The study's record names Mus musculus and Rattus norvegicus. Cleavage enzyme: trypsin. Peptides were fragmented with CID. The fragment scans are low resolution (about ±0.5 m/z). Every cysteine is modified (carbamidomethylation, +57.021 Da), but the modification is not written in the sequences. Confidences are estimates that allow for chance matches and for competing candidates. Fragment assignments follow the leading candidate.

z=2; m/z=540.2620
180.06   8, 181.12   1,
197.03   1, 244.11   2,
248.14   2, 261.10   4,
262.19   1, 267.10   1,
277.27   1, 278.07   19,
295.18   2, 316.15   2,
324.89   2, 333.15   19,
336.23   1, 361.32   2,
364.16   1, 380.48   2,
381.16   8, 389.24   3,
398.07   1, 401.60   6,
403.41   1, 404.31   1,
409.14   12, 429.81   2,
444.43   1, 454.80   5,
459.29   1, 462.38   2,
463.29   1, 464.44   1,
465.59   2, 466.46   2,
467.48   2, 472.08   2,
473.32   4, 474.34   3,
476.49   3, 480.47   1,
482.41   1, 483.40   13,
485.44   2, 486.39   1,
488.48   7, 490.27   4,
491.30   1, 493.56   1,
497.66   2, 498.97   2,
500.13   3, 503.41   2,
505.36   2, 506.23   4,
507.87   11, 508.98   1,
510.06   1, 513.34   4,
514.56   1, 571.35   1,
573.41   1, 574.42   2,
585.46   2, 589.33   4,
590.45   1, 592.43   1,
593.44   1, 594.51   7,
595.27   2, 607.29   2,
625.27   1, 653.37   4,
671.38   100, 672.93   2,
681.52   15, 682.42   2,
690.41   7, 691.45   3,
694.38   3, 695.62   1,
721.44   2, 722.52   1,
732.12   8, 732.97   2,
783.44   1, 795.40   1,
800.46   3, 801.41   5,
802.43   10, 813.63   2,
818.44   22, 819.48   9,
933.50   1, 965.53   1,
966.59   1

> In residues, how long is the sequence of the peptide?
It contains 11 residues.

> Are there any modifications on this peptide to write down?
Modifications to report: none.

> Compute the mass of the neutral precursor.
In daltons, 1078.509, from (m/z − 1.00728) × 2.

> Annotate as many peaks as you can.
y5+ 473.32; y6+ 574.42; y7+ 671.38; y8+ 802.43; y9++ 483.40; b3+ 278.07; b4+ 409.14; b5+ 506.23; b6+ 607.29; y7-H2O+ 653.37; b3-NH3+ 261.10; b6-H2O+ 589.33; a4+ 381.16; b6-H2O+ isotope 590.45

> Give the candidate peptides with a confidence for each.
* GGYMPTPTGAK: 99%

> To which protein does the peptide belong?
Semaphorin-6D (Sema6d, Q76KF0, Mus musculus), residues 998 to 1008 (shared; other genes: 2).

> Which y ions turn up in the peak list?
y5, y6, y7, y8 and y9.

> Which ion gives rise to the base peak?
At m/z 671.38 the ion is y7+, which denotes the last 7 residues (PTPTGAK), charge 1+.

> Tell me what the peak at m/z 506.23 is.
m/z 506.23 = b5+; the first 5 residues (GGYMP), charge 1+.